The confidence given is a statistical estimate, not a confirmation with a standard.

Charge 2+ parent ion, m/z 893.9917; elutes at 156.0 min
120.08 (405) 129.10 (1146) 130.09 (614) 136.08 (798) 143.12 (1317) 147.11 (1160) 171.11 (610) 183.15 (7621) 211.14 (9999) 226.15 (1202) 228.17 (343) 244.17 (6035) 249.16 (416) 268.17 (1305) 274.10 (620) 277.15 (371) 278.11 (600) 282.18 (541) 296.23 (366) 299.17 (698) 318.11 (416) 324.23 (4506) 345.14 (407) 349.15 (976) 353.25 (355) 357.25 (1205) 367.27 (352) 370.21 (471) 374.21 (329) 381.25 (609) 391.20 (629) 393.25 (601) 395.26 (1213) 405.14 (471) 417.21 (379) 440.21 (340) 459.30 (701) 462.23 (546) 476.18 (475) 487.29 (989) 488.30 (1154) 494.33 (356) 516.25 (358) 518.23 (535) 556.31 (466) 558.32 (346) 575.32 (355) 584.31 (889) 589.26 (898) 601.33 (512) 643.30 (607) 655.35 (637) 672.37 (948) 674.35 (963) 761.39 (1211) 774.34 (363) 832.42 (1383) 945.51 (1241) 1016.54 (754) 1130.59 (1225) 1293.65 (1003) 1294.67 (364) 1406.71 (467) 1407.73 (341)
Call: AVPLLYNALASGEMLPK
P(correct): 0.99
Alternative assignments: none found
PTMs: none
Elemental formula: C82H135N19O23S
Calculated monoisotopic mass: 1785.9699 Da
Precursor mass error: -0.6 ppm
Matched intensity: 54%
Bonds covered: 14 of 16
Measured neutral mass: 1785.969 Da
Ion assignments: {"y(1)": 147.11, "y(2)": 244.17, "y(3)": 357.25, "y(4)": 488.30, "y(6)": 674.35, "y(7)": 761.39, "y(8)": 832.42, "y(9)": 945.51, "y(10)": 1016.54, "y(11)": 1130.59, "y(12)": 1293.65, "b(2)": 171.11, "b(3)": 268.17, "b(4)": 381.25, "b(5)": 494.33, "y(1)-H2O": 129.10, "y(1)-NH3": 130.09, "y(2)-H2O": 226.15, "a(2)": 143.12, "a(4)": 353.25, "internal SGE": 274.10, "internal NAL": 299.17, "internal GEM": 318.11, "internal PLL": 324.23, "internal ASGE": 345.14, "internal YNA": 349.15, "internal NALA": 370.21, "internal LYN": 391.20, "internal SGEM": 405.14, "internal LYNA": 462.23, "internal PLLY": 487.29, "internal PLLYN": 601.33, "internal PLLYNA": 672.37, "immonium Y": 136.08}

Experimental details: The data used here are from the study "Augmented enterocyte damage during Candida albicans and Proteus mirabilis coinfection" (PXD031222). Species listed for the study: Candida albicans and Proteus mirabilis HI4320. Recorded for this sample: strain: HI4320; medium: KBM cell culture medium; treatment: none (unconditioned medium); time: 5 h. Protease: trypsin. Data were collected on Q Exactive HF.